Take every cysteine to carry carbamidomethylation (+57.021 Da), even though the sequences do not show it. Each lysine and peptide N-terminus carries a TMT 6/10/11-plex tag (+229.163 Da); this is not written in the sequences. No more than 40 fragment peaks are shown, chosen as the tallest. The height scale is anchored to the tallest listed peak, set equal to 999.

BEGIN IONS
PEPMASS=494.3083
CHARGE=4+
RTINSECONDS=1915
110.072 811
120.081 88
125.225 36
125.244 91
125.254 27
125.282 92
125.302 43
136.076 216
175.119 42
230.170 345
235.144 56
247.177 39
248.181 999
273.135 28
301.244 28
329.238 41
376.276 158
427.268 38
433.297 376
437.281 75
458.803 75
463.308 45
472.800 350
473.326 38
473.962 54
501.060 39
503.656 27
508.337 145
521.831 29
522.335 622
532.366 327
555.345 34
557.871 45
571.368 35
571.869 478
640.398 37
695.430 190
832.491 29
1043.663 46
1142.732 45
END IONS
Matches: {"KGQTAVVHYVGK": 0.99}
Mods: only the fixed ones
Elemental formula: C82[13C]12H155N20[15N]3O22
Theoretical neutral mass: 1973.2031 Da
Error: +0.5 ppm
Matched intensity: 66%
Bonds covered: 8 of 11
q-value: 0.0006
Protein match: peptidylprolyl isomerase (FKBP-1A, G0XNX7)
Organism: Gadus morhua
Precursor neutral mass: 1973.204 Da
Order not shown by the fragments: K1-T4
Fragment ions: 110.072 H immonium, 136.076 Y immonium, 230.170 whole tag, 376.276 y1, 427.268 b8^3, 433.297 y2, 437.281 b4^2, 472.800 b5^2, 522.335 b6^2, 532.366 y3, 571.869 b7^2, 640.398 b8^2, 695.430 y4, 832.491 y5, 1043.663 b6, 1142.732 b7

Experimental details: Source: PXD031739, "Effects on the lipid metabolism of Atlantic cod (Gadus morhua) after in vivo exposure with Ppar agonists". The sample was taken from Gadus morhua. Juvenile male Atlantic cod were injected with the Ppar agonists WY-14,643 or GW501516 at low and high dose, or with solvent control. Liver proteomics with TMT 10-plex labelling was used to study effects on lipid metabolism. Sample details: material: liver. Cleaved with trypsin. Peptides were fragmented with HCD and the spectra were recorded on Q Exactive.